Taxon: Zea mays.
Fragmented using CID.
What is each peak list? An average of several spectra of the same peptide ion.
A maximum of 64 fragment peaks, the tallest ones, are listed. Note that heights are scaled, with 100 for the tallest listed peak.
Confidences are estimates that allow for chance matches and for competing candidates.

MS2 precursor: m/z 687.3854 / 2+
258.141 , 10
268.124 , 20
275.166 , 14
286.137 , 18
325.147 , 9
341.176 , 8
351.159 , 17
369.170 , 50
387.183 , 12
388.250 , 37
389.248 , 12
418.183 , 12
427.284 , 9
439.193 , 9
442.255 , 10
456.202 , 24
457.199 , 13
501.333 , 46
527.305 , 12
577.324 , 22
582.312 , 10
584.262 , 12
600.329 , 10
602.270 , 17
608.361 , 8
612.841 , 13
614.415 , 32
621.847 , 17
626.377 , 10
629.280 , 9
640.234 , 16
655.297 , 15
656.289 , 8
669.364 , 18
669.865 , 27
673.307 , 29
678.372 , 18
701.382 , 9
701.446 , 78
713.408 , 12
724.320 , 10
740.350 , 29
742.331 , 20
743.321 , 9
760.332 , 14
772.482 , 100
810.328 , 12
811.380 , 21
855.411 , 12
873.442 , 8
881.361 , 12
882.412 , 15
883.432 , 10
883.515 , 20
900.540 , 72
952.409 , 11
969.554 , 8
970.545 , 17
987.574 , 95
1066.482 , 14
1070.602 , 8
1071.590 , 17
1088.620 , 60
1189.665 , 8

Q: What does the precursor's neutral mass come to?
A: Applying (m/z − 1.00728) × 2 yields 1372.756 Da.

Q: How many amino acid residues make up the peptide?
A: It has 13 residues.

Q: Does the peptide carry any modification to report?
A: Yes, acetylation on the N-terminus.

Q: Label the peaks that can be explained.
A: y2+ +QK = 275.17, y3+ +L = 388.25, y4+ +L = 501.33, y5+ +L = 614.42, y6+ +S = 701.45, y7+ +A = 772.48, y8+ +Q = 900.54, y9+ +S = 987.57, y10+ +T = 1088.62, y11+ +T = 1189.67, b3+ +[Acetyl]-AAT = 286.14, b4+ +T = 387.18, b6+ +SQ = 602.27, b7+ +A = 673.31, b8+ +S = 760.33, y8-NH3+ = 883.52, y9-H2O+ = 969.55, y9-NH3+ = 970.55, y10-H2O+ = 1070.60, y10-NH3+ = 1071.59, y12-H2O++ = 621.85, b3-H2O+ = 268.12, b4-H2O+ = 369.17, b5-H2O+ = 456.20, b6-H2O+ = 584.26, b7-H2O+ = 655.30, b8-H2O+ = 742.33, b9-H2O+ = 855.41, a3+ = 258.14, prec-H2O++ = 678.37, internal TTSQ = 418.18, internal SLLL = 427.28, y3+ isotope = 389.25, b5-H2O+ isotope = 457.20, b7-H2O+ isotope = 656.29

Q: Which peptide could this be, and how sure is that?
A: [Acetyl]-AATTSQASLLLQK, 99%

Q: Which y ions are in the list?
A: y2, y3, y4, y5, y6, y7, y8, y9, y10 and y11.

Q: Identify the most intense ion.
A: m/z 772.482 is due to y7+, that is, the last 7 residues (ASLLLQK), charge 1+.

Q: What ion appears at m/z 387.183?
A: For m/z 387.183, the assignment is b4+: the first 4 residues (AATT), charge 1+.